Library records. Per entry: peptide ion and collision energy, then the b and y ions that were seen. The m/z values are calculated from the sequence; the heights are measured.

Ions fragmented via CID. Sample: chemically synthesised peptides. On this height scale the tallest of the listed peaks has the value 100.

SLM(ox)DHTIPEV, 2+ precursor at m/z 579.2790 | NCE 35
814.376 | 100 b7
344.182 | 66 y3
520.740 | 19 b9^2
1040.472 | 3 b9
456.218 | 2 b8^2
957.435 | 2 y8
911.429 | 1 b8
701.292 | 1 b6
247.129 | 1 y2
810.399 | 1 y7
457.266 | 1 y4
535.763 | 1 y9^2
351.150 | 1 b6^2
600.245 | 1 b5
558.313 | 1 y5
479.221 | 1 y8^2
463.186 | 1 b4
201.123 | 1 b2
695.372 | 1 y6
407.692 | 1 b7^2
348.159 | 1 b3
348.190 | 1 y6^2
405.703 | 1 y7^2

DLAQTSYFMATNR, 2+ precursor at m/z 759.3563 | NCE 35
1090.499 | 100 y9
739.356 | 97 y6
989.451 | 91 y8
461.247 | 73 y4
592.287 | 72 y5
902.419 | 72 y7
390.210 | 48 y3
609.782 | 45 y10^2
1057.466 | 36 b9
1128.503 | 35 b10
645.301 | 35 y11^2
529.262 | 28 b5
926.425 | 25 b8
616.294 | 23 b6
1218.557 | 22 y10
1229.551 | 18 b11
779.357 | 16 b7
289.162 | 16 y2
428.214 | 14 b4
300.155 | 14 b3
229.118 | 7 b2
1289.594 | 7 y11
1343.594 | 5 b12
370.181 | 2 y6^2
495.229 | 1 y8^2
451.713 | 1 y7^2
1402.678 | 1 y12

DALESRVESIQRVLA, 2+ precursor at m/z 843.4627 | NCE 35
785.949 | 100 y14^2
786.483 | 100 y7
629.367 | 32 y11^2
900.442 | 11 b8
692.863 | 10 b12^2
798.939 | 9 b14^2
1014.594 | 6 y9
750.431 | 5 y13^2
1100.558 | 5 b10
742.397 | 5 b13^2
915.526 | 4 y8
672.331 | 3 b6
586.367 | 2 y5
771.400 | 2 b7
699.451 | 2 y6
987.474 | 2 b9
1228.617 | 2 b11
614.812 | 1 b11^2
458.267 | 1 y8^2
458.309 | 1 y4
1384.718 | 1 b12
429.198 | 1 b4
300.155 | 1 b3
1499.854 | 1 y13
1257.727 | 1 y11
507.801 | 1 y9^2
516.230 | 1 b5
1170.695 | 1 y10
585.851 | 1 y10^2
494.241 | 1 b9^2
1386.770 | 1 y12
1483.786 | 1 b13
302.207 | 1 y3
386.203 | 1 b7^2

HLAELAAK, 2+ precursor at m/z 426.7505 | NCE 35
602.351 | 100 y6
715.435 | 66 y7
251.150 | 48 b2
706.388 | 34 b7
635.351 | 21 b6
402.271 | 16 y4
451.230 | 10 b4
531.314 | 9 y5
218.150 | 9 y2
147.113 | 9 y1
564.314 | 6 b5
322.187 | 3 b3
358.221 | 3 y7^2
289.187 | 3 y3
318.179 | 2 b6^2
226.119 | 1 b4^2
301.679 | 1 y6^2
282.661 | 1 b5^2
266.160 | 1 y5^2

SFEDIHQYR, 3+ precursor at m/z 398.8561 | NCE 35
480.730 | 100 y7^2
358.696 | 23 y5^2
235.108 | 12 b2
554.265 | 5 y8^2
479.177 | 4 b4
302.154 | 2 y4^2
466.241 | 2 y3
364.150 | 1 b3
603.300 | 1 y4
338.182 | 1 y2
365.164 | 1 b6^2
175.119 | 1 y1
716.384 | 1 y5
592.261 | 1 b5
233.624 | 1 y3^2
510.725 | 1 b8^2
169.595 | 1 y2^2
831.411 | 1 y6
729.320 | 1 b6

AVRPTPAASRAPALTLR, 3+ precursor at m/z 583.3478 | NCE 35
711.415 | 100 y14^2
787.462 | 32 b16^2
670.425 | 22 y6
730.920 | 20 b15^2
741.462 | 18 y7
504.291 | 17 b10^2
680.396 | 15 b14^2
327.214 | 10 b3
612.365 | 10 y12^2
525.314 | 9 b5
563.838 | 8 y11^2
764.441 | 8 b8
693.404 | 7 b7
623.854 | 7 b13^2
502.335 | 5 y4
175.119 | 4 y1
528.320 | 4 y10^2
662.888 | 4 y13^2
335.716 | 3 y6^2
851.473 | 3 b9
449.285 | 3 y8^2
389.251 | 3 y3
426.240 | 2 b9^2
789.465 | 2 y15^2
622.367 | 2 b6
371.235 | 1 y7^2
492.801 | 1 y9^2
288.203 | 1 y2
382.724 | 1 b8^2
424.267 | 1 b4
588.336 | 1 b12^2
1078.612 | 1 b11
347.206 | 1 b7^2
897.563 | 1 y8
263.161 | 1 b5^2
195.129 | 1 y3^2
287.190 | 1 y5^2
171.113 | 1 b2
984.595 | 1 y9
1007.574 | 1 b10
164.111 | 1 b3^2
1126.669 | 1 y11
1055.632 | 1 y10
1359.786 | 1 b14

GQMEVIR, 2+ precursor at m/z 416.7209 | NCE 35
647.354 | 100 y5
186.087 | 38 b2
516.314 | 28 y4
317.128 | 12 b3
387.271 | 9 y3
288.203 | 9 y2
658.323 | 8 b6
175.119 | 8 y1
388.210 | 7 y6^2
545.239 | 6 b5
446.170 | 5 b4
324.181 | 2 y5^2

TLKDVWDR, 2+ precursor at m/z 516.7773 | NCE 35
476.225 | 100 y3
409.711 | 96 y6^2
690.321 | 60 y5
818.416 | 44 y6
575.294 | 34 y4
175.119 | 34 y1
372.208 | 30 b6^2
458.261 | 27 b4
466.253 | 21 y7^2
858.436 | 19 b7
429.721 | 16 b7^2
215.139 | 14 b2
288.150 | 13 y4^2
557.329 | 12 b5
343.234 | 12 b3
743.409 | 7 b6
290.146 | 6 y2
229.634 | 3 b4^2
279.168 | 2 b5^2
931.500 | 1 y7

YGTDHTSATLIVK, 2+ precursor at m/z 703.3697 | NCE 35
832.514 | 100 y8
1160.558 | 87 b11
969.573 | 64 y9
731.466 | 59 y7
833.342 | 56 b8
621.838 | 54 y12^2
574.226 | 54 b5
593.327 | 51 y11^2
1047.474 | 48 b10
485.290 | 48 y9^2
1259.627 | 47 b12
675.273 | 39 b6
524.241 | 32 b10^2
246.181 | 29 y2
580.783 | 24 b11^2
542.803 | 22 y10^2
437.167 | 20 b4
644.434 | 17 y6
934.390 | 15 b9
573.397 | 15 y5
359.265 | 14 y3
1242.669 | 13 y12
630.317 | 10 b12^2
1084.600 | 10 y10
472.349 | 9 y4
762.305 | 8 b7
467.699 | 5 b9^2
221.092 | 4 b2
322.140 | 3 b3
338.140 | 2 b6^2
1185.647 | 2 y11
366.237 | 1 y7^2
381.656 | 1 b7^2
417.175 | 1 b8^2

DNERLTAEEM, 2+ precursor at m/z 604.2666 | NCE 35
529.741 | 100 b9^2
929.432 | 80 b8
729.353 | 48 b6
800.390 | 44 b7
1058.475 | 42 b9
546.753 | 34 y9^2
580.228 | 21 y5
479.181 | 20 y4
515.221 | 19 b4
279.101 | 19 y2
628.305 | 19 b5
408.144 | 13 y3
465.220 | 10 b8^2
693.312 | 9 y6
489.732 | 9 y8^2
978.456 | 8 y8
849.413 | 6 y7
425.210 | 5 y7^2
400.698 | 3 b7^2
230.077 | 3 b2
359.120 | 3 b3
365.180 | 1 b6^2
1092.499 | 1 y9